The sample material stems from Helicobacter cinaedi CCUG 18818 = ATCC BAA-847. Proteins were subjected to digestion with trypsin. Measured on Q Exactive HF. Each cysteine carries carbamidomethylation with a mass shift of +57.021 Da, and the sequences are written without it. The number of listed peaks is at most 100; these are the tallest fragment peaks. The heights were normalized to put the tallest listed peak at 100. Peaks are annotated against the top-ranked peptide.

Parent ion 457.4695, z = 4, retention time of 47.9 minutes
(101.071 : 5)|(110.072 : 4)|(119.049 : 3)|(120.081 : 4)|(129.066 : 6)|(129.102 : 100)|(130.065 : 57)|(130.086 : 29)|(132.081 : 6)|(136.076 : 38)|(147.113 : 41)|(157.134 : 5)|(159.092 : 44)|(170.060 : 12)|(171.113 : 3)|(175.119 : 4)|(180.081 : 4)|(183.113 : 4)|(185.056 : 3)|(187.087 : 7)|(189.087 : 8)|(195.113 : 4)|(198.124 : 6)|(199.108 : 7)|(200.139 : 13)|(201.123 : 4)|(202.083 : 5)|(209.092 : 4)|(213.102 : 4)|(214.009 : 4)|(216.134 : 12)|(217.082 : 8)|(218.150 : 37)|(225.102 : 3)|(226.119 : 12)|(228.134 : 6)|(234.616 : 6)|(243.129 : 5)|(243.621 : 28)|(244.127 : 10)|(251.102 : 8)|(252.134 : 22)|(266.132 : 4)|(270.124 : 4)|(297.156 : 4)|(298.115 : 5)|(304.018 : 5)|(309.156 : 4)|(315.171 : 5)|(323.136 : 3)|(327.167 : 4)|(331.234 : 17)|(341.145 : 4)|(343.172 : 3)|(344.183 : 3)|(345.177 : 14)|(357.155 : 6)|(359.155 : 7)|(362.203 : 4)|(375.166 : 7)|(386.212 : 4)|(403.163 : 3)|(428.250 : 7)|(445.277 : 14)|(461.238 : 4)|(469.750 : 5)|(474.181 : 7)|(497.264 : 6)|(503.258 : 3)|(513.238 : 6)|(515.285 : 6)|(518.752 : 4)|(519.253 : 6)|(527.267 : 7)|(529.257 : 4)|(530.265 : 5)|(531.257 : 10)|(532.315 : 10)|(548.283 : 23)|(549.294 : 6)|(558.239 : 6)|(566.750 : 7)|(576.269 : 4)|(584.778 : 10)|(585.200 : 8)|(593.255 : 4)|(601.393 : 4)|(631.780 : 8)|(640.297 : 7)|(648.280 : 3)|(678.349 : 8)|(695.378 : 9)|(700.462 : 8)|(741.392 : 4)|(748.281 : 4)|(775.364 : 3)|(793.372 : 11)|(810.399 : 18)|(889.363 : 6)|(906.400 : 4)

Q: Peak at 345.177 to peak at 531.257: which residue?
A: The peaks are 186.080 apart, matching tryptophan (W) with residue mass 186.079.

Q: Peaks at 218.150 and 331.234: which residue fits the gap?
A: The two peaks differ by 113.084; this matches leucine or isoleucine (L/I), residue mass 113.084.

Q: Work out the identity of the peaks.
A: y1 +K 147.113 | y2 +A 218.150 | y3 +L 331.234 | y4 +N 445.277 | y6 +YS 695.378 | y7 +D 810.399 | y8++ +K 469.750 | y9++ +D 527.267 | y10++ +D 584.778 | b2 +KS 216.134 | b3 +E 345.177 | b4 +W 531.257 | b4++ 266.132 | b7 +QDD 889.363 | b9++ +KD 566.750 | b10++ +Y 648.280 | y1-H2O 129.102 | y1-NH3 130.086 | y2-H2O 200.139 | y2-NH3 201.123 | y4-NH3 428.250 | y5-NH3 515.285 | y6-NH3 678.349 | y7-NH3 793.372 | y8-NH3++ 461.238 | y9-NH3++ 518.752 | y10-NH3++ 576.269 | y11-NH3++ 640.297 | b2-H2O 198.124 | b2-NH3 199.108 | b3-H2O 327.167 | b9-NH3++ 558.239 | a4 503.258 | internal-SE-CO 189.087 | internal-SN 202.083 | internal-SE 217.082 | internal-NL 228.134 | internal-DK 244.127 | internal-YS 251.102 | internal-DDK 359.155 | internal-SEW 403.163 | internal-DDKD 474.181 | imm Q 101.071 | imm Y 136.076 | imm W 159.092

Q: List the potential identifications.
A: KSEWQDDKDYSNLAK, probability 0.99

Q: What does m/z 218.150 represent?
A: m/z 218.150 is due to y2, that is, the last 2 residues (AK), charge 1+.

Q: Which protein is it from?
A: Ubiquinol cytochrome c oxidoreductase (HCBAA847_0085, A0AAI8MKV5), residues 285 to 299; number of other genes with the same peptide: 1.

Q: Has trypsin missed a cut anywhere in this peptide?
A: Missed after K1 and K8; count 2.